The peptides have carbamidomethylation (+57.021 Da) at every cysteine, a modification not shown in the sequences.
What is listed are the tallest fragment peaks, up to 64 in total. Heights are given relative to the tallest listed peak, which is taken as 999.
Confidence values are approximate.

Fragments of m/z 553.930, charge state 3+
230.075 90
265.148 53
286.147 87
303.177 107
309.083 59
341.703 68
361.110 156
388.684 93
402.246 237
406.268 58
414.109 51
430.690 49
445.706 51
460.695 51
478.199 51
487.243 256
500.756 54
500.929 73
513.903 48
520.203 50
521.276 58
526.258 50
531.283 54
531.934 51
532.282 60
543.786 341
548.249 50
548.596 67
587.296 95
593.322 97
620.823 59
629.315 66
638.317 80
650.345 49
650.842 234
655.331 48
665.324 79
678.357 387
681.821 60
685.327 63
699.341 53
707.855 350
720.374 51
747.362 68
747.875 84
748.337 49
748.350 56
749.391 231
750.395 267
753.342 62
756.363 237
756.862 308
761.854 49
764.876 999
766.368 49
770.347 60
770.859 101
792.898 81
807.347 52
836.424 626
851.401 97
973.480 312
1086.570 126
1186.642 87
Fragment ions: y3 = 303.177, y4 = 402.246, y5 = 531.283, y6 = 678.357, y7 = 749.391, y8 = 836.424, y9 = 973.480, y9^2 = 487.243, y10 = 1086.570, y10^2 = 543.786, y11^2 = 593.322, y12^2 = 650.345, y13^2 = 707.855, y14^2 = 764.876, y3-NH3 = 286.147, y13-NH3^2 = 699.341, y14-NH3^2 = 756.363, b7-NH3 = 807.347, int(ND) = 230.075, y14-NH3^2 13C = 756.862
Peptide: MNDNVLHSAFEVGAR
Match confidence: 99%
Elemental formula: C70H110N22O23S
Monoisotopic mass: 1658.7835 Da
Backbone bonds with an ion: 12 of 14
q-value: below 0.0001
Protein: GDP-L-fucose synthase (GFUS, Q13630)

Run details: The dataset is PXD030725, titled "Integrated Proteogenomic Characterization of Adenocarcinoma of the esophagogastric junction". Taxon: Homo sapiens. Conditions of this sample: material: esophagogastric junction tissue. Proteolytic enzyme: trypsin. MS instrument: autoflex.